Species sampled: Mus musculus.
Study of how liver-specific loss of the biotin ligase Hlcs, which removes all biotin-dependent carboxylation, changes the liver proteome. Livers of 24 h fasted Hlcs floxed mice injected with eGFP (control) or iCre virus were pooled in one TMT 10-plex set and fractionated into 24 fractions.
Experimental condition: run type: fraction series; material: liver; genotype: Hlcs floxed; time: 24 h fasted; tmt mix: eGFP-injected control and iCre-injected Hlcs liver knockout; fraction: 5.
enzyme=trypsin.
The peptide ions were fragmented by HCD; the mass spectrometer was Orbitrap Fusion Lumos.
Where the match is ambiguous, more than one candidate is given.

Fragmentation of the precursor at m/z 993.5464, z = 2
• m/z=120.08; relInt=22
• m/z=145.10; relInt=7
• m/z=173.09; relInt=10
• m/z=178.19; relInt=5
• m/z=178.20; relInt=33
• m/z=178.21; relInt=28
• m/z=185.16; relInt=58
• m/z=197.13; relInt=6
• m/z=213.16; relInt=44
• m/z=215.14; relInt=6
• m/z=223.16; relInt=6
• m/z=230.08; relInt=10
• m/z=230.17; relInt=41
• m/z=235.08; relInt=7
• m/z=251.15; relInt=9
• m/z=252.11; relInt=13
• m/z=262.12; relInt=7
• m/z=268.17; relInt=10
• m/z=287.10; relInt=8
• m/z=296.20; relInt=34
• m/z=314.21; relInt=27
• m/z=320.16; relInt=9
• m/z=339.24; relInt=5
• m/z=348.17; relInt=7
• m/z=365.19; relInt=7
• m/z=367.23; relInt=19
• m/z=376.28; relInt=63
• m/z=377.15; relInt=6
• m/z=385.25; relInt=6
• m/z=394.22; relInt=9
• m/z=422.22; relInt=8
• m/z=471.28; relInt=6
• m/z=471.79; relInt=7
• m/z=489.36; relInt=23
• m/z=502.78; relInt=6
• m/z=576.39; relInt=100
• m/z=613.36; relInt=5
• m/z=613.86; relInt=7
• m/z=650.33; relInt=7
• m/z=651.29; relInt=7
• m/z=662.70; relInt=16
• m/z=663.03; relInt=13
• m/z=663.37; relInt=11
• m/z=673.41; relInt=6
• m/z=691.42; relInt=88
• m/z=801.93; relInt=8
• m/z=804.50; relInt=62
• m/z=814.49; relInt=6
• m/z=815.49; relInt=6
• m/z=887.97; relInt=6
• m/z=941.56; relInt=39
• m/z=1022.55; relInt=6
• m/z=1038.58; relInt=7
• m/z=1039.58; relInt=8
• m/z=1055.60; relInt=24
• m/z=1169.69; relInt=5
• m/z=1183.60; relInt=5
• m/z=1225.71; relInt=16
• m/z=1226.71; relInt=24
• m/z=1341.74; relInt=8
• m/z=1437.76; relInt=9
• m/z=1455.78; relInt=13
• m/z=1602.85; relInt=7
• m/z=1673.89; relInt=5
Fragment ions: y1 = 376.28 | y2 = 489.36 | y3 = 576.39 | y4 = 691.42 | y5 = 804.50 | y6 = 941.56 | y7 = 1055.60 | y9 = 1225.71 | y9 2+ = 613.36 | b2 = 213.16 | b3 = 314.21 | b4 = 385.25 | y4-H2O = 673.41 | y7-NH3 = 1038.58 | y11-NH3 = 1437.76 | b3-H2O = 296.20 | b4-H2O = 367.23 | a2 = 185.16 | int. TA-CO = 145.10 | int. TA = 173.09 | int. IT-H2O = 197.13 | int. IT = 215.14 | int. HL-CO = 223.16 | int. ND = 230.08 | int. HL = 251.15 | int. NH = 252.11 | int. FN = 262.12 | int. NDG = 287.10 | int. TAF = 320.16 | int. LNH = 365.19 | int. FND = 377.15 | int. GLNH = 422.22 | immonium F = 120.08 | intact tag = 230.17 | y9 2+ isotope = 613.86 | y7-NH3 isotope = 1039.58 | y9 isotope = 1226.71
Likeliest peptide: VITAFNDGLNHLDSLK[TMT6plex]
Posterior probability: 99%
Theoretical neutral mass: 1985.0785 Da | Precursor error: -0.1 ppm | Share of listed intensity explained: 77% | Measured neutral mass: 1985.078 Da